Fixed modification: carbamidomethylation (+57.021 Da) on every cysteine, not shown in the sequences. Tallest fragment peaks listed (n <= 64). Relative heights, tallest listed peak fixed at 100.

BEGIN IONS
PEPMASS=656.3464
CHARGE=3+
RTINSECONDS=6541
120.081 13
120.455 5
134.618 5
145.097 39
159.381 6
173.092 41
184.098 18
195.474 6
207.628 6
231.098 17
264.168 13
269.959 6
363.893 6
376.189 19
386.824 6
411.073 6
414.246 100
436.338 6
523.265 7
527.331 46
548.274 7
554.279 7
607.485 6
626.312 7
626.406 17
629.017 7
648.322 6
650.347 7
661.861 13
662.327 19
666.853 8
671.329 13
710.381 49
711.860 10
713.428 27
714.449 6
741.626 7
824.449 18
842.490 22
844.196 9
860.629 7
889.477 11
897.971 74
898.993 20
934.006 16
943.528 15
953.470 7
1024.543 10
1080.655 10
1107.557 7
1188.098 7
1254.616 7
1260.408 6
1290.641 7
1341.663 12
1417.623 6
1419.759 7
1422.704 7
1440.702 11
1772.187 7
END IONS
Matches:
1. TAFK[Succinyl]PHELTESVLPAAR - very strong, 99%
Mods: succinylation on K4
Calculated mass: 1966.0160 Da
Mass error: +0.7 ppm
Share of listed intensity explained: 70%
Cleavages seen: 9 of 16
Measured neutral mass: 1966.017 Da
Annotated peaks:
120.081,Imm-F
145.097,a2
173.092,b2
207.628,y4++
231.098,internal TE
264.168,y5++
376.189,internal FK[Succinyl]
414.246,y4
527.331,y5
548.274,b4
554.279,b9-H2O++
626.406,y6
650.347,prec-H2O+++
661.861,y12++
662.327,b11-H2O++
671.329,b11++
710.381,y13++
711.860,b12-H2O++
713.428,y7
824.449,y14++
889.477,y15-NH3++
897.971,y15++
943.528,y9
1107.557,b9-H2O
1254.616,b10
1419.759,y13
1422.704,b12-H2O
1440.702,b12

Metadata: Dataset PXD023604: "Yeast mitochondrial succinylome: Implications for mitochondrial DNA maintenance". Origin (species): Saccharomyces cerevisiae. Sample conditions: material: mitochondria (mitoplasts); genotype: wild type; extract: anti-succinyllysine enrichment. The proteins had been digested by trypsin. These are HCD spectra acquired on LTQ Orbitrap Elite.